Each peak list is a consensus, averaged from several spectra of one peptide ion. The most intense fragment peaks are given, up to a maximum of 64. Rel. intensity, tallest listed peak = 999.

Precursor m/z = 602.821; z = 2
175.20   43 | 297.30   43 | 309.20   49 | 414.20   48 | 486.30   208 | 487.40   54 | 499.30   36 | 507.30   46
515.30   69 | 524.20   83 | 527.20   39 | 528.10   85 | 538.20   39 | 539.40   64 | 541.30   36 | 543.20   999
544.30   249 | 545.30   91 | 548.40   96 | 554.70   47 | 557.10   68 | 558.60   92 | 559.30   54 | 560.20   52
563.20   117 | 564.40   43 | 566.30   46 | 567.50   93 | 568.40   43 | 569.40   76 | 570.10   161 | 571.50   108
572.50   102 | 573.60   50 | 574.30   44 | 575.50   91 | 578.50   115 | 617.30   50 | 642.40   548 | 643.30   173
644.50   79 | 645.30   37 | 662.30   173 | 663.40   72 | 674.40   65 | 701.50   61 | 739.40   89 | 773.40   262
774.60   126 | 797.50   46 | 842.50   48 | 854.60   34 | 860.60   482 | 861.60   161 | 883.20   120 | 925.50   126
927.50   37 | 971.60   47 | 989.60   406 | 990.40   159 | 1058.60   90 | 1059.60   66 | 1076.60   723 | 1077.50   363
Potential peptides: {"KSESMVGPLTR": "almost certain"}
Intensity explained: 65% | Backbone bonds with an ion: 8 of 10 | Protein match: Uncharacterized HTH-type transcriptional regulator YciT (yciT, P76034) | Location: 142-152 | Protein's organism: Escherichia coli | Residues the ladder does not order: P8-T10
Assigned peaks: 175.20 (y1); 414.20 (b4-H2O); 486.30 (y4); 487.40 (y4 isotope); 543.20 (y5); 544.30 (y5 isotope); 563.20 (b5); 642.40 (y6); 643.30 (y6 isotope); 662.30 (b6); 663.40 (b6 isotope); 773.40 (y7); 774.60 (y7 isotope); 842.50 (y8-H2O); 860.60 (y8); 861.60 (y8 isotope); 989.60 (y9); 990.40 (y9 isotope); 1058.60 (y10-H2O); 1076.60 (y10); 1077.50 (y10 isotope)

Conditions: Derived from Escherichia coli. Spectra were acquired by CID fragmentation. Fragment masses are of low resolution, good to about 0.5 m/z.